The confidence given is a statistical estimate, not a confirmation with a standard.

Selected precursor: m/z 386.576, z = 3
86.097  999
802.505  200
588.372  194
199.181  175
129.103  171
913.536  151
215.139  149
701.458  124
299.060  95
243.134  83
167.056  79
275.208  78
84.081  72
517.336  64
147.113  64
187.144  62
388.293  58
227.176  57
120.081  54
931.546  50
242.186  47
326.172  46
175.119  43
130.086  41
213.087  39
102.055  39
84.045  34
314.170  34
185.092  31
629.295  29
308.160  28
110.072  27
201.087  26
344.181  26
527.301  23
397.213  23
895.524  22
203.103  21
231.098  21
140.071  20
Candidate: ILETLAEIKK (high, 99%)
Modifications: none | Precursor neutral mass: 1156.706 Da
Interpreted peaks: immonium E-H2O 84.045, immonium K-NH3 84.081, immonium L/I 86.097, immonium E 102.055, y1-H2O 129.103, y1-NH3 130.086, y1 147.113, int(TL-CO) 187.144, a2 199.181, int(AE) 201.087, int(ET-CO) 203.103, int(ET-H2O) 213.087, int(TL) 215.139, b2 227.176, int(ET) 231.098, int(IK) 242.186, int(LE) 243.134, y2 275.208, int(LAE) 314.170, int(LET-H2O) 326.172, int(LET) 344.181, y3 388.293, y4 517.336, y5 588.372, y6 701.458, y7 802.505, y8-H2O 913.536, y8 931.546

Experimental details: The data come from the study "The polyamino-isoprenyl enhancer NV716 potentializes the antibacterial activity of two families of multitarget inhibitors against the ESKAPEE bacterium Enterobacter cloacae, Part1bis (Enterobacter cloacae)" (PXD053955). Species: Enterobacter cloacae. The study tests whether the membrane-permeabilizing enhancer NV716 lets oxadiazolone (OX) and cyclipostin/cyclophostin (CyC) inhibitors act on Enterobacter cloacae. It identifies their protein targets by click-chemistry activity-based protein profiling. Cultures were treated with alkyne probes iBPyneOX or CyC32yne plus NV716, or DMSO plus NV716 as the control. Biotin-clicked proteins were enriched on streptavidin and compared by label-free quantification. Conditions of this sample: strain: ATCC 23355; material: cell lysate; extract: streptavidin enrichment of click-labelled proteins. Enzyme: trypsin. Instrument: Q Exactive Plus. Processing: isotope clusters collapsed and converted to charge 1; other peaks left as measured.